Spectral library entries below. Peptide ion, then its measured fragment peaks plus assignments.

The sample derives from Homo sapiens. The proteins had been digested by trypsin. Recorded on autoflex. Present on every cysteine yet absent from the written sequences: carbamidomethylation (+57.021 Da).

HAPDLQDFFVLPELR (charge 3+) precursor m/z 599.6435
187.141; 18
271.173; 17 y2-NH3
287.140; 23
289.143; 24
297.154; 21
328.128; 17
341.213; 26
346.141; 24
356.136; 24
394.218; 17
408.194; 18
412.220; 22
421.178; 54 b4
437.768; 20
440.212; 27
457.224; 18
465.962; 24
482.764; 17
486.334; 25
514.291; 83 y4
515.306; 34
518.790; 22
519.174; 18
531.279; 20
534.262; 35 b5
536.375; 18
548.341; 17
572.795; 20
573.313; 40
577.801; 17
590.322; 18
591.841; 18
601.359; 23
604.264; 17
614.390; 18
627.374; 69 y5
630.388; 19
631.351; 19
644.784; 17
671.416; 33
672.780; 20
716.323; 19 PDLQDF internal
724.716; 19
725.334; 30
726.453; 92 y6
727.450; 100
729.353; 20
733.399; 35
742.452; 51
777.346; 100 b7
803.435; 18
815.622; 17
839.450; 24
855.541; 29
856.524; 17
860.458; 20
873.520; 53 y7
915.493; 24
924.423; 72 b8
938.496; 24
971.534; 29
972.529; 45
1071.495; 24 b9
1100.536; 17
Reliability: confident

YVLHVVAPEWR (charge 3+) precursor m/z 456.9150
191.140; 5
209.135; 4
227.098; 7
234.122; 4
235.142; 8 a2
237.130; 8
251.150; 14 LH internal
257.148; 7 b4^2
289.188; 4
324.691; 4
344.640; 6
350.198; 5
350.210; 4
350.218; 8 VLH internal
357.176; 5
361.193; 21 y2
364.199; 4
375.198; 4
395.180; 4
395.654; 4
430.245; 4
431.178; 4
448.692; 5
449.284; 12 VLHV internal
466.268; 5
467.325; 4
485.280; 7
490.241; 33 y3
497.264; 9 y8^2
497.284; 4
510.743; 4
513.278; 36 b4
515.281; 6
516.173; 4
520.314; 4
523.258; 4
524.967; 5
529.350; 4
548.352; 8
565.249; 4
570.265; 10 y4-NH3
575.286; 4
584.350; 6 a5
587.289; 100 y4
595.314; 7
598.183; 4
612.352; 18 b5
614.346; 5
619.393; 5
630.253; 4
641.284; 4
658.328; 49 y5
683.420; 4 a6
688.416; 7
711.415; 15 b6
739.383; 7 y6-H2O
739.486; 4
757.393; 37 y6
757.797; 5
817.456; 13
818.447; 6
856.456; 25 y7
857.473; 11
858.464; 4
Reliability: confident

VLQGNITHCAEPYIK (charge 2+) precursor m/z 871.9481
242.144; 12
260.193; 19 y2
327.169; 17
413.211; 13 LQGN internal
424.251; 23
467.270; 12
495.270; 16
506.715; 20
512.279; 26 b5
520.313; 54 y4
606.290; 13
612.295; 12 b11^2
616.283; 12
617.314; 14
625.357; 27 b6
649.345; 21 y5
660.819; 19 b12^2
673.336; 15 y11^2
673.832; 18 y11^2 M+1
679.824; 15
692.831; 17 y12-H2O^2
693.820; 17
702.344; 18
703.837; 15
713.459; 11
717.404; 14
720.385; 44 y6
726.420; 12 b7
742.359; 16 b13^2
742.857; 26 b13^2 M+1
743.349; 23
749.844; 16
756.867; 14 y13-H2O^2
757.356; 62 y13-NH3^2
757.871; 21
765.868; 73 y13^2
766.368; 100 y13^2 M+1
767.862; 14
790.368; 12 b14-NH3^2
822.905; 39
826.349; 12
827.510; 15
855.379; 17
855.485; 15
860.351; 13
862.936; 56 p-H2O^2
863.474; 43 b8
864.441; 69
873.590; 12
874.476; 20
875.877; 12
881.411; 19
885.371; 16
928.528; 13
945.430; 13
995.497; 13
1017.484; 14 y8
1018.481; 31
1119.633; 14
1120.525; 26
1223.579; 63 b11
1231.593; 12 y10
1402.691; 13 y12
1404.712; 13
Reliability: confident

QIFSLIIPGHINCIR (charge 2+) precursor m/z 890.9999
197.125; 5
214.152; 7 a2
242.154; 5 b2
261.158; 3 IF internal
348.190; 6 IFS internal
376.158; 5
377.224; 4
389.215; 10 b3
425.246; 4
440.224; 4
458.236; 4 b4-H2O
459.219; 4 b4-NH3
461.277; 9 IFSL internal
477.255; 5
511.282; 4
526.301; 5
540.288; 10 y9^2
554.292; 6
561.329; 3
561.342; 4 a5
571.320; 22 b5-H2O
574.361; 6
587.351; 4
589.331; 36 b5
648.761; 4
650.424; 5
660.004; 5
684.414; 6 b6-H2O
685.388; 18 b6-NH3
686.409; 4
689.446; 4
696.877; 4
702.412; 44 b6
702.620; 4
704.413; 5
746.224; 4
770.325; 4
770.417; 6 y13^2
770.925; 7 y13^2 M+1
812.426; 5 y6
815.512; 13 b7
817.502; 3
845.483; 4
869.436; 12 y7
871.447; 4
881.989; 17 p-H2O^2
882.490; 25 p-NH3^2
883.405; 4
892.931; 4
893.402; 3
893.433; 6
966.493; 100 y8
967.514; 7
969.476; 3
1051.521; 4
1079.577; 24 y9
1079.758; 3
1081.582; 6
1119.591; 3
1192.664; 4 y10
1193.673; 9
1305.746; 3 y11
1306.732; 3
1539.846; 6 y13
Reliability: confident